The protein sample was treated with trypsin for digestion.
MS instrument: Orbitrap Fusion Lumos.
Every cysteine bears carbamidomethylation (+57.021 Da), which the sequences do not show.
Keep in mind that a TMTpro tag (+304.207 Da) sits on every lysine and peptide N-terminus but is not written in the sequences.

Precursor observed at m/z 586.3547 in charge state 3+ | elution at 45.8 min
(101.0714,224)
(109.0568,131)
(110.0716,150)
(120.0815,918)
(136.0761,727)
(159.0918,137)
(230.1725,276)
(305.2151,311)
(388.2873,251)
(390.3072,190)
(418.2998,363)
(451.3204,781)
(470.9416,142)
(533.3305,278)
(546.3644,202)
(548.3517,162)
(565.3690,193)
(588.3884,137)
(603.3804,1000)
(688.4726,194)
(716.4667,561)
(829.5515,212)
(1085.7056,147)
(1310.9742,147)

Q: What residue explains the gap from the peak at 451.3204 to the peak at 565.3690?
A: That is a gap of 114.0486, so it matches asparagine (N) (residue mass 114.0429).

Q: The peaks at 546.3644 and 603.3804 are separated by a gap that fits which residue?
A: The spacing comes out at 57.0160. That corresponds to glycine (G), residue mass 57.0215.

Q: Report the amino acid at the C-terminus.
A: That is lysine (K).

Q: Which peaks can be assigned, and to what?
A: {"101.0714": "immonium Q", "136.0761": "immonium Y", "305.2151": "cleaved tag", "390.3072": "a1", "418.2998": "b1", "451.3204": "y1", "546.3644": "b2", "565.3690": "y2", "603.3804": "b3", "688.4726": "a4", "716.4667": "b4", "829.5515": "b5"}

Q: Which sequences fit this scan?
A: IQGIIAEYNK
Estimated confidence: very high

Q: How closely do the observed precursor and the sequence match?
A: The expected m/z is 586.3533, making the error +2.4 ppm.

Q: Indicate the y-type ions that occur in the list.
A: y1 and y2.

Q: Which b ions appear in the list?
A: b1, b2, b3, b4 and b5.

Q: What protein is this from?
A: TBC1 domain family member 9 (Tbc1d9, Q3UYK3), residues 119 to 128.